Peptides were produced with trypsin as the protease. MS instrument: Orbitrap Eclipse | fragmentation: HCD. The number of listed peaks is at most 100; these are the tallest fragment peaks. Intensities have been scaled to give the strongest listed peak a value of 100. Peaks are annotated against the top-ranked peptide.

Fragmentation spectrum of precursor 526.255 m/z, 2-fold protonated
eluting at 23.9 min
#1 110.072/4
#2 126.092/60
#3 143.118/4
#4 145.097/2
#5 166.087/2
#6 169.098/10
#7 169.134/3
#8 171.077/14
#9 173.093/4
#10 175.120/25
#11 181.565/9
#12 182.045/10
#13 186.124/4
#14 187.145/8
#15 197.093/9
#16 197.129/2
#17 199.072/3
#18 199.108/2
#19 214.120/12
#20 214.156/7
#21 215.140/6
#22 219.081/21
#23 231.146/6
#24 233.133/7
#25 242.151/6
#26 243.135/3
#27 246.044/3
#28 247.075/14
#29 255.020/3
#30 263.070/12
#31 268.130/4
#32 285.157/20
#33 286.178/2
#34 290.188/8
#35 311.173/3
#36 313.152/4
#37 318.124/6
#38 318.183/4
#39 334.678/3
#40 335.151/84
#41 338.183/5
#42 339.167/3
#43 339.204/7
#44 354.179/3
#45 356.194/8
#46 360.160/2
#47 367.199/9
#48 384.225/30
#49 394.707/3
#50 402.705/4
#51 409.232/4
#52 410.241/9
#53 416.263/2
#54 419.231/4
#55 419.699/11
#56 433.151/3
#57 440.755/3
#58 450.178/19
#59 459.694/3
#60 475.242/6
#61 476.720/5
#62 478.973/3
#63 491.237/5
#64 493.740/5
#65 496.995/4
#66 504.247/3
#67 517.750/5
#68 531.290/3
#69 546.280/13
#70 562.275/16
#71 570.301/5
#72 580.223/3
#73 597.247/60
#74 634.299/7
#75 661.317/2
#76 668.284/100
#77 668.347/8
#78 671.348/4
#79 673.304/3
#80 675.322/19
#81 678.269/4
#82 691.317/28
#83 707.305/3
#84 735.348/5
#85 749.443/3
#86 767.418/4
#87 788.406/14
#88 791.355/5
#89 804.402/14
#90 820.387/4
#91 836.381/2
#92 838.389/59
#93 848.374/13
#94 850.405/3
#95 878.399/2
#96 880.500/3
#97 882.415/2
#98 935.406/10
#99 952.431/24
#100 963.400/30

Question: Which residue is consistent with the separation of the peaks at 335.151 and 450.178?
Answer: Between the peaks lies a gap of 115.027, matching aspartate (D), for which the residue mass is 115.027.

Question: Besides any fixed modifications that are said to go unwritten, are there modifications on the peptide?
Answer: Yes. Present: acetylation on K3 and carbamidomethylation on C7.

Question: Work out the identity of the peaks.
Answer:
126.092 → immonium K(ac)-NH3
143.118 → immonium K(ac)
175.120 → y1
186.124 → a2
197.093 → b2-NH3
214.120 → b2
214.156 → K[Acetyl]A-CO internal
242.151 → K[Acetyl]A internal
285.157 → NK[Acetyl] internal
318.124 → y2-NH3
335.151 → y2
356.194 → NK[Acetyl]A internal
367.199 → b3-NH3
384.225 → b3
419.699 → y6^2
433.151 → y3-NH3
450.178 → y3
476.720 → y7^2
504.247 → K[Acetyl]AFD internal
580.223 → y4-NH3
597.247 → y4
668.284 → y5
820.387 → y6-H2O
838.389 → y6
935.406 → y7-NH3
952.431 → y7

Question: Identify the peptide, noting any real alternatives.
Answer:
* VNK[Acetyl]AFDC[Carbamidomethyl]R (confidence 99%)
Apparently also in the isolation window: DM[Oxidation]IEAHYR, charge 2, m/z 525.74; its peaks: b2 263.070, y2 338.183, y3 475.242, y4 546.280, y5 675.322, y6 788.406